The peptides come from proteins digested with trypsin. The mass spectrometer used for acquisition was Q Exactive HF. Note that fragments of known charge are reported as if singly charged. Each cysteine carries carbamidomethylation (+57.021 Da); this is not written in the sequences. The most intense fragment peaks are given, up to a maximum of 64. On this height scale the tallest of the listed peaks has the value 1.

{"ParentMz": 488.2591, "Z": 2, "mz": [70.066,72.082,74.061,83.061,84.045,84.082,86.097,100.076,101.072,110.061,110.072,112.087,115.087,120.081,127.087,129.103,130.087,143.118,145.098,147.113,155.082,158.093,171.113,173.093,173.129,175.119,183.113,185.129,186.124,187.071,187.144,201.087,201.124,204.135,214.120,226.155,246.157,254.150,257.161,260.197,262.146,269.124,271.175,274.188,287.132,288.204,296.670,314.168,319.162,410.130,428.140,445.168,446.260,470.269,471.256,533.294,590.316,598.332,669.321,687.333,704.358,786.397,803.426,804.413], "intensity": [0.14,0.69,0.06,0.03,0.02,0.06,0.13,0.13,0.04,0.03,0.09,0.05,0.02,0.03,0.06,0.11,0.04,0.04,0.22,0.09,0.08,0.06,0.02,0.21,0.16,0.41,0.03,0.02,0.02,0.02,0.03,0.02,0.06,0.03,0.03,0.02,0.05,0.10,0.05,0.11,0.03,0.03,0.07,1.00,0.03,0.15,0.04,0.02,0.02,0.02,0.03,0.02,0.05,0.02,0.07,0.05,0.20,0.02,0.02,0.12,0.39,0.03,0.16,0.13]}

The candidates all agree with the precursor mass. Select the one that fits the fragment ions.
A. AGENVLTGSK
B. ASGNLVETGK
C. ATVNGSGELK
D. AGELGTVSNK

The answer is C. Looking at matched b and y ions, we get 1 for A, 3 for B, 8 for C and 1 for D.

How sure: 99%
Assignments: 72.082 Imm-V; 704.358 y7; 145.098 a2; 173.093 b2; 590.316 y6; 803.426 y8; 173.129 int TV-CO; 86.097 Imm-L/I; 687.333 y7-NH3; 260.197 y2; 129.103 y1-H2O; 254.150 b3-H2O; 147.113 y1; 155.082 b2-H2O; 74.061 Imm-T; 84.082 Imm-K-NH3; 201.124 int TV; 446.260 y4; 533.294 y5; 130.087 y1-NH3; 214.120 int VN; 183.113 int TV-H2O; 786.397 y8-NH3; 186.124 int VN-CO; 187.071 int GE; 84.045 Imm-E-H2O